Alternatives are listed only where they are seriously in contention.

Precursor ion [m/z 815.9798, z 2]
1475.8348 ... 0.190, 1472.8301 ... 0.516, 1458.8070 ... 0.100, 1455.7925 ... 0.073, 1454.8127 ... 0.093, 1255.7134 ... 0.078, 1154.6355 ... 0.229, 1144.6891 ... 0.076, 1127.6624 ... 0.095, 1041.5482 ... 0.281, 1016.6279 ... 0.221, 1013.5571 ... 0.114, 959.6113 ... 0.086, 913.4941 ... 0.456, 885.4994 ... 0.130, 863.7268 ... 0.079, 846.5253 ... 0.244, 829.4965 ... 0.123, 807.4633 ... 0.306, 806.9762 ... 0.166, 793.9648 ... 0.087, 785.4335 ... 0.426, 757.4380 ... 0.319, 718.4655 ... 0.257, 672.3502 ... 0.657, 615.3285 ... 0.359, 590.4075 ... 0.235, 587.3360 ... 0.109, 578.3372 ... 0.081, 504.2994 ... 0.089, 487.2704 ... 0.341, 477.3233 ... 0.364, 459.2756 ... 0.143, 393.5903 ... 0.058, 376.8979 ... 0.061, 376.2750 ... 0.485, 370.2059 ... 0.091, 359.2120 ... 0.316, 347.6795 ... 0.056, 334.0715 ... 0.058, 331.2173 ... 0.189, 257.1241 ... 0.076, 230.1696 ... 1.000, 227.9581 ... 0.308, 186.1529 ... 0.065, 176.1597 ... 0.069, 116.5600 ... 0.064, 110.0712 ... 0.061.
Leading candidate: (+229.16)-EQQGIQQLTK(+229.16)
Confidence: secure, 99%
PTMs: a TMT 6/10/11-plex tag on the N-terminus and a TMT 6/10/11-plex tag on K10
Molecular formula: C65[13C]8H125N17[15N]2O22
Monoisotopic mass: 1629.9456 Da
Precursor error: -0.3 ppm
Share of listed intensity explained: 79%
Bond coverage: 9 of 9
Protein match: EG:66A1.2 protein (Alms1a, O77273)
Residues: 537-546
Order not fixed by the main ion series: none
Interpreted peaks: 230.17 -> tag ion | 672.35 -> b4 | 376.28 -> y1 | 913.49 -> b6 | 785.43 -> b5 | 477.32 -> y2 | 615.33 -> b3 | 487.27 -> b2 | 757.44 -> a5 | 359.21 -> b1 | 807.46 -> p-NH3++ | 1041.55 -> b7 | 718.47 -> y4 | 846.53 -> y5 | 590.41 -> y3 | 1154.64 -> b8 | 1016.63 -> y7 | 331.22 -> a1 | 806.98 -> p-H2O++ | 459.28 -> a2 | 885.50 -> a6 | 829.50 -> y5-NH3 | 1013.56 -> a7 | 587.34 -> a3 | 1127.66 -> y8-NH3 | 370.21 -> int. IQQ | 959.61 -> y6 | 1255.71 -> y9-NH3 | 257.12 -> int. QQ | 1144.69 -> y8

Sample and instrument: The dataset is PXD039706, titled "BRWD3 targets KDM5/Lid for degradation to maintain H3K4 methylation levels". The sample material stems from Drosophila melanogaster. Recorded for this sample: material: embryos; time: 18-24 h after egg laying; extract: anti-HA immunoprecipitation; mixed conditions: BRWD3-HA IP and Oregon-R control IP, 3 replicates each. The protease here was trypsin. The spectra come from Orbitrap Fusion, and fragmentation was by HCD.